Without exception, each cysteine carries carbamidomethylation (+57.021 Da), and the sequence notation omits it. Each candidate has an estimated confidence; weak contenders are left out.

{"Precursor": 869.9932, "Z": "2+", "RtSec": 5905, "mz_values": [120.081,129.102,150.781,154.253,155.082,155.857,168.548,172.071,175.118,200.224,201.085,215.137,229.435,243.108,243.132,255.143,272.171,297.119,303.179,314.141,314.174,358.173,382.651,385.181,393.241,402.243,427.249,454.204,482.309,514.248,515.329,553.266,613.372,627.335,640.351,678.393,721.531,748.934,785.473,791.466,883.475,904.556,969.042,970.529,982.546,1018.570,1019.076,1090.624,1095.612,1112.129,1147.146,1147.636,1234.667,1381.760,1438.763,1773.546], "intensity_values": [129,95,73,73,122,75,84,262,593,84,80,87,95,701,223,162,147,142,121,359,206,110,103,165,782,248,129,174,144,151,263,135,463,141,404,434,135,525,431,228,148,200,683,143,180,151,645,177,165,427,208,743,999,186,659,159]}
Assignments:
  175.12 y1 +R
  272.17 y2 +P
  482.31 y4 +PL
  785.47 y6 +RF
  613.37 y10^2
  748.93 y13^2 +AAE
  243.13 b2 +LE
  314.17 b3 +A
  514.25 b5 +AE
  627.34 b6 +L
  255.14 y2-NH3
  883.48 y7-NH3
  982.55 y8-NH3
  1095.61 y9-NH3
  215.14 a2
  120.08 F immonium
Likeliest peptide: LEAAELLVDRFPLPR - 0.99
Modifications: none
Error: -3.4 ppm
Matched intensity: 26%
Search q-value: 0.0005
From protein: Protein transport protein SEC23 (SEC23, P15303)

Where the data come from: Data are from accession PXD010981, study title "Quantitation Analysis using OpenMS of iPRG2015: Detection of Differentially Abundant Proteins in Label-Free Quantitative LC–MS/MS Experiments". The sample was obtained from Saccharomyces cerevisiae. Experimental condition: strain: S288c (ATCC 204508); material: tryptic digest of whole cells with spiked-in protein digests; spike-in mixture: sample 1. Digestion of the proteins employed trypsin. The instrument in this experiment was Q Exactive; ions were fragmented by HCD.